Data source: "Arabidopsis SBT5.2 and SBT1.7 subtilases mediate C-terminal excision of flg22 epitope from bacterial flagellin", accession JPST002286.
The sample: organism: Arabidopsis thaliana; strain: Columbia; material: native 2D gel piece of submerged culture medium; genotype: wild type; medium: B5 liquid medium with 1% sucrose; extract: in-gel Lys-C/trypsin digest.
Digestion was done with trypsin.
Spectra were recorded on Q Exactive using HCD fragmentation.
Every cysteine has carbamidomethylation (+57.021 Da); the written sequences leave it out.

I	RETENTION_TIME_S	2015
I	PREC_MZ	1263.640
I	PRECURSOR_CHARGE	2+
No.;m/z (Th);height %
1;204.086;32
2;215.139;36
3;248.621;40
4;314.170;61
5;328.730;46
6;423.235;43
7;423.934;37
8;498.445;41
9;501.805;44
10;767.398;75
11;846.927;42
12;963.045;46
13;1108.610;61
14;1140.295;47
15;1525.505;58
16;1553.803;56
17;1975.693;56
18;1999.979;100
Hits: {"ELAITPNSFSTEGAIIDSGTVFTR": "60%"}
Neutral mass: 2525.265 Da
Marked peaks: a2 (215.14) | b3 (314.17) | y3 (423.24) | y7 (767.40) | y10 (1108.61) | y15 (1553.80)